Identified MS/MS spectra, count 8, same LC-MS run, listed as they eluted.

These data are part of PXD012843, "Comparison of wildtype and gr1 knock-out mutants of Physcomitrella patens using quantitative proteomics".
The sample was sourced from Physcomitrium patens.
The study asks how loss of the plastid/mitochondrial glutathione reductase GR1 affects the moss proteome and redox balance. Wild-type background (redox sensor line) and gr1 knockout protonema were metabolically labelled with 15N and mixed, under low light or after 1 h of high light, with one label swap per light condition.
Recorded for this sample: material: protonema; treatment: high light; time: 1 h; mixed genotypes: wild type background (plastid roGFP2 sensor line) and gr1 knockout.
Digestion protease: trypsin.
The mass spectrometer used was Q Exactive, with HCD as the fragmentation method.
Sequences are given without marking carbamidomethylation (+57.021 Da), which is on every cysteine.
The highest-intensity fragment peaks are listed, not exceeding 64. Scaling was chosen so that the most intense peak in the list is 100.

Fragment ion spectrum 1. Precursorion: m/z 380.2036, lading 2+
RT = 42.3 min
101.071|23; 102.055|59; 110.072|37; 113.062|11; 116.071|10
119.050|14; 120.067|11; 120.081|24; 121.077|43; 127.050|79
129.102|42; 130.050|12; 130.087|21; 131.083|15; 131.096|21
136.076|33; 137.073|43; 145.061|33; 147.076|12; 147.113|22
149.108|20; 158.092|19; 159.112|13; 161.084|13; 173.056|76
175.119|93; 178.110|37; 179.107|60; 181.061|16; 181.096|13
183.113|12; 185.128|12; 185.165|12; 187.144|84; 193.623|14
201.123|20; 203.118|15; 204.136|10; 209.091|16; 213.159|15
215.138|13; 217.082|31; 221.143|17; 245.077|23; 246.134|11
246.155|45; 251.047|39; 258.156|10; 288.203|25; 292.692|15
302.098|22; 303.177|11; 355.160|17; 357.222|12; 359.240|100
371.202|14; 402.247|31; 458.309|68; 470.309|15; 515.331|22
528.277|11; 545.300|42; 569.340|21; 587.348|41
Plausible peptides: {"GDEVLAR": "firm, 98%"}
Marked peaks: 359.240 y3, 175.119 y1, 173.056 b2, 458.309 y4, 102.055 immonium E, 246.155 y2, 587.348 y5, 145.061 a2, 302.098 b3, 569.340 y5-H2O, 158.092 y1-NH3, 221.143 y4-NH3++, 371.202 prec-H2O++

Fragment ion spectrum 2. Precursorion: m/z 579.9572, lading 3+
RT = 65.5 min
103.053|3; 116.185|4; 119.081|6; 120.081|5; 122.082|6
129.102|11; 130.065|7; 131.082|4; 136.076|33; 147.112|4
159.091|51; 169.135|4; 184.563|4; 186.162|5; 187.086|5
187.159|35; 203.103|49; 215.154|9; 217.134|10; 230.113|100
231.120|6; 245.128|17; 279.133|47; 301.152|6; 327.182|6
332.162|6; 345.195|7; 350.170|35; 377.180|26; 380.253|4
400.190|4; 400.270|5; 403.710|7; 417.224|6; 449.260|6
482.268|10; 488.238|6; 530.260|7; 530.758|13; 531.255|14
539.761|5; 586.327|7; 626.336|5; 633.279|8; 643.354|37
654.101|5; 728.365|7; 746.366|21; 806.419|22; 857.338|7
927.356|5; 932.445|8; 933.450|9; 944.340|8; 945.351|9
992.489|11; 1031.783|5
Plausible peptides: {"KSAGSDSIWYGADRPK": "good, 90%"}
Marked peaks: 159.091 immonium W, 643.354 y6, 136.076 immonium Y, 806.419 y7, 746.366 b8, 992.489 y8, 129.102 y1-H2O, 633.279 b7, 932.445 b9, 728.365 b8-H2O, 586.327 y5, 403.710 y7++, 488.238 y8-NH3++, 400.270 y3, 626.336 y6-NH3, 147.112 y1, 400.190 internal GADR

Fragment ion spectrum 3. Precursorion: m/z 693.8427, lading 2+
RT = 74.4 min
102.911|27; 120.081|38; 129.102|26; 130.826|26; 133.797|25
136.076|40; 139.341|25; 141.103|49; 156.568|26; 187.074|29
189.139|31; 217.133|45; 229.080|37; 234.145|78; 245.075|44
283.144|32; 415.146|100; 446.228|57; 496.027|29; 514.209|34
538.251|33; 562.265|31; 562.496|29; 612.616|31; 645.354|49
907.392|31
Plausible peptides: {"(ac)-ADEGVEVAKPDSK": "firm, 99%"}
Marked peaks: 415.146 b4, 234.145 y2, 446.228 y4, 645.354 y6, 229.080 b2, 514.209 b5, 129.102 y1-H2O

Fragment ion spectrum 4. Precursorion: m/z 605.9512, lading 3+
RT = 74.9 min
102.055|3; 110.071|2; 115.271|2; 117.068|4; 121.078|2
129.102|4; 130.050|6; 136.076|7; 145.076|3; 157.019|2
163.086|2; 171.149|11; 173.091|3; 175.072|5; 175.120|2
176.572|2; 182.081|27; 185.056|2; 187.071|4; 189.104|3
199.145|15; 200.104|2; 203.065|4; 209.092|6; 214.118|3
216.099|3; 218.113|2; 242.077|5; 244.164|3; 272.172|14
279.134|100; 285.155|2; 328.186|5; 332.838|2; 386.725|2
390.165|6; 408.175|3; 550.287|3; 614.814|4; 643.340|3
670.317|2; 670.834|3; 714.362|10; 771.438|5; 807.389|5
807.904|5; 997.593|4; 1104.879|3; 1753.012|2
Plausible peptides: {"DSGEAQENDVKLEEPR": "firm, 99%"}
Marked peaks: 272.172 y2, 714.362 y12++, 242.077 b3-H2O, 175.072 a2, 771.438 y6, 807.389 y14++, 203.065 b2, 614.814 y10++, 550.287 y9++, 102.055 immonium E, 643.340 y5, 185.056 b2-H2O, 175.120 y1

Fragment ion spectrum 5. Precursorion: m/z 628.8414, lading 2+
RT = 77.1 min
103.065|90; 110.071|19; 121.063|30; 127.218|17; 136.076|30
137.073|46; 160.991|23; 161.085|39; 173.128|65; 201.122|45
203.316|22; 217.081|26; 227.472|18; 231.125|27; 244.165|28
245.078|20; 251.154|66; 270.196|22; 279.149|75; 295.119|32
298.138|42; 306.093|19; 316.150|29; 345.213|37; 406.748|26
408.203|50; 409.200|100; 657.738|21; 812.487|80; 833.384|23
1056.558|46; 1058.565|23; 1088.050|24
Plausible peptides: {"VTDEPATVVTPK": "good, 90%"}
Marked peaks: 812.487 y8, 173.128 a2, 1056.558 y10, 201.122 b2, 298.138 b3-H2O, 345.213 y3, 316.150 b3, 244.165 y2, 406.748 y8++

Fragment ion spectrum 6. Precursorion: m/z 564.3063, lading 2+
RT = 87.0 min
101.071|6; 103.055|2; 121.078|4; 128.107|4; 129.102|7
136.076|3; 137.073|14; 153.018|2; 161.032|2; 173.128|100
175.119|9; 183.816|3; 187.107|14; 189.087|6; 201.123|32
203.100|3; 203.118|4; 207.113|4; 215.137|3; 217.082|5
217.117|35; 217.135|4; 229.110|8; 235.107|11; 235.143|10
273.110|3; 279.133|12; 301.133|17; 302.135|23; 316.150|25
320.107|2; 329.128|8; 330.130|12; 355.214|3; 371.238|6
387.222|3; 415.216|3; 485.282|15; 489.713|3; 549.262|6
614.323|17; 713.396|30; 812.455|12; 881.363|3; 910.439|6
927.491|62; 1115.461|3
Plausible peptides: {"TVDVVENPVR": "firm, 99%"}
Marked peaks: 173.128 a2, 927.491 y8, 201.123 b2, 713.396 y6, 316.150 b3, 614.323 y5, 485.282 y4, 812.455 y7, 175.119 y1, 371.238 y3, 415.216 b4, 387.222 a4

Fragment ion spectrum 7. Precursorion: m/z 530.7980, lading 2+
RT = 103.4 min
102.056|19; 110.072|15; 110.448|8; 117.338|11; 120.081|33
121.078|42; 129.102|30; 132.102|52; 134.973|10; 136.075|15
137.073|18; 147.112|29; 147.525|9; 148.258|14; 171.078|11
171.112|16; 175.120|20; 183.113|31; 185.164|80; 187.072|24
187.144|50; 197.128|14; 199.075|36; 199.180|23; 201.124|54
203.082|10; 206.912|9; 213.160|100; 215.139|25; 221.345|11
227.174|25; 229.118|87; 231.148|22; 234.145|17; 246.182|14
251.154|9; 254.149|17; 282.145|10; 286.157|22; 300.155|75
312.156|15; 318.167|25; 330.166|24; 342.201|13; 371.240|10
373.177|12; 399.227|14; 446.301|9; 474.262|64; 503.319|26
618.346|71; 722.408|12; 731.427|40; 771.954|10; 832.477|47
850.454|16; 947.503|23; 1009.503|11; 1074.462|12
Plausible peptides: {"LDTIDGSIVK": "firm, 99%"}
Marked peaks: 229.118 b2, 618.346 y6, 201.124 a2, 832.477 y8, 731.427 y7, 129.102 y1-H2O, 147.112 y1, 503.319 y5, 330.166 b3, 947.503 y9, 312.156 b3-H2O, 246.182 y2, 446.301 y4

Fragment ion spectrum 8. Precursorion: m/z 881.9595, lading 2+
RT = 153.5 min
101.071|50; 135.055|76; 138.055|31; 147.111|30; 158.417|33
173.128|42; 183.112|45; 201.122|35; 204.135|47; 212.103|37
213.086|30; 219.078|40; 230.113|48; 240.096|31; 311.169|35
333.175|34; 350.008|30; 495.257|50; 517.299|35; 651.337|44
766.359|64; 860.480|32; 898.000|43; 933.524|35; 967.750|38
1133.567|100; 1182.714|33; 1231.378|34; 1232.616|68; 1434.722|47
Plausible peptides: {"VTQTTVDSAITEALEGK": "firm, 99%"}
Marked peaks: 1133.567 y11, 1232.616 y12, 101.071 immonium Q, 230.113 internal TQ, 1434.722 y14, 204.135 y2, 183.112 b2-H2O, 173.128 a2, 212.103 internal TQ-H2O, 517.299 y5, 311.169 b3-H2O, 201.122 b2, 333.175 y3, 860.480 y8, 147.111 y1